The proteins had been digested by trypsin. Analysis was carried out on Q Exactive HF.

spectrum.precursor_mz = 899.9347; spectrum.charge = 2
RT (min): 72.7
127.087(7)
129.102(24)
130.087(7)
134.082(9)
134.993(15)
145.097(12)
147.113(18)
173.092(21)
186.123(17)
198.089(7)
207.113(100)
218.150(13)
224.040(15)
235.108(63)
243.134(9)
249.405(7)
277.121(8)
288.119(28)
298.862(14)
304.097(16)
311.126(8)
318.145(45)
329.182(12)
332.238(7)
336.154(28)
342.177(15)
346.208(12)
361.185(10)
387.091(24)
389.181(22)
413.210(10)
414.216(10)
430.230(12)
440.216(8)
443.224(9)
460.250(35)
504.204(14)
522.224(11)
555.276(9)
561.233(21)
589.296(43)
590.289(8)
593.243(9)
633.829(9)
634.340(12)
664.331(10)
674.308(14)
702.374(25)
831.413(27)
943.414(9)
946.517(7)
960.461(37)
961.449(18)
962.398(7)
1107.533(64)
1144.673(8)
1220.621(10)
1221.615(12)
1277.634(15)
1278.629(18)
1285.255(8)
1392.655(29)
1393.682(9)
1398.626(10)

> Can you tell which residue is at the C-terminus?
It is lysine (K).

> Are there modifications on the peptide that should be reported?
No, none to report.

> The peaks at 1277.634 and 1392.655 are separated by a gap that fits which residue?
They sit 115.021 apart, and that matches aspartate (D) (residue mass 115.027).

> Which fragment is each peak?
y1-H2O (129.102), y1-NH3 (130.087), int(TA-CO) (145.097), y1 (147.113), int(TA) (173.092), a2 (207.113), y2 (218.150), b2 (235.108), int(EI) (243.134), int(TAD) (288.119), b3-H2O (318.145), y3-NH3 (329.182), b3 (336.154), y3 (346.208), b4-H2O (389.181), y4-NH3 (443.224), y4 (460.250), b5-H2O (504.204), b5 (522.224), b6-H2O (561.233), y5 (589.296), b7-H2O (674.308), y6 (702.374), y7 (831.413), y8 (960.461), y9 (1107.533), y10 (1220.621), y10 M+1 (1221.615), y11 (1277.634), y11 M+1 (1278.629), y12 (1392.655)

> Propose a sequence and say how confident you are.
SFTADGLFEEIENQAK
Conf.: very high

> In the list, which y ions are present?
y1, y2, y3, y4, y5, y6, y7, y8, y9, y10, y11 and y12.

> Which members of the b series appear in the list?
b2, b3 and b5.

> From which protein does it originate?
Phosphomethylpyrimidine synthase (DFE_2326, A0A2Z6B0M6), residues 138 to 153.

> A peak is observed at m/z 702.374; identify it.
You are looking at y6 at m/z 702.374, which corresponds to the last 6 residues (IENQAK), charge 1+.